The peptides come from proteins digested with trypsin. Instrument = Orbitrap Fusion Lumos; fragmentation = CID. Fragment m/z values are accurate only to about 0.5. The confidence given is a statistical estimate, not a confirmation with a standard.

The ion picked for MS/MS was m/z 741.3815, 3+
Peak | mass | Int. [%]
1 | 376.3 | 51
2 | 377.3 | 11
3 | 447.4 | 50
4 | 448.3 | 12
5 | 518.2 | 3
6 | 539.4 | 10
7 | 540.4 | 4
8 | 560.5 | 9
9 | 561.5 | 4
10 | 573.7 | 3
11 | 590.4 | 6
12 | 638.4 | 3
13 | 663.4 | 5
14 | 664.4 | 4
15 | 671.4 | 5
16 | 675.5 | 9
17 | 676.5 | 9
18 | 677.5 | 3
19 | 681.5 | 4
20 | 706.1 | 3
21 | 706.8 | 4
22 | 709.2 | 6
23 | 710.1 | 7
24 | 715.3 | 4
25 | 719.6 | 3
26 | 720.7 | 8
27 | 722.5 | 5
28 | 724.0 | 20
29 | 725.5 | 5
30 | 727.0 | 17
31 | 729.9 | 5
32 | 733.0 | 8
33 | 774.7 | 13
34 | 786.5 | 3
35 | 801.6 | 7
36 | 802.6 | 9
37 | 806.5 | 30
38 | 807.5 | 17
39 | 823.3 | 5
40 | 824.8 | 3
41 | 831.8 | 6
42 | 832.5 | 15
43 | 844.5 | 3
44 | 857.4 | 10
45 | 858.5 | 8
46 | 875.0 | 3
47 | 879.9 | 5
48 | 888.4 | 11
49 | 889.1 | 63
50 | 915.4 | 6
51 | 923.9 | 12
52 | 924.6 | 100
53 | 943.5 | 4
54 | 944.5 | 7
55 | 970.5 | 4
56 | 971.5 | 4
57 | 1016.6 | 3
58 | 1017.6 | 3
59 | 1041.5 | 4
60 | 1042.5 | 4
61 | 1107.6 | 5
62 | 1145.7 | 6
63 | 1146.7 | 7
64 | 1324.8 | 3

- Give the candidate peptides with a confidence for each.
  {"(tmt)-C(cam)SLSEPLESDEADLAK(tmt)": 0.99}

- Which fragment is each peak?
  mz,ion
376.3,y1
377.3,y1 iso1
447.4,y2
448.3,y2 iso1
539.4,y8^2
560.5,y3
561.5,y3 iso1
590.4,b3
675.5,y4
774.7,b12^2
806.5,b5
807.5,b5 iso1
888.4,b14^2
923.9,b15^2
1016.6,b7
1145.7,b8

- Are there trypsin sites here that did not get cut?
  None were missed.

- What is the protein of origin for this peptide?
  Centromere protein C (CENPC, Q03188), residues 612 to 627.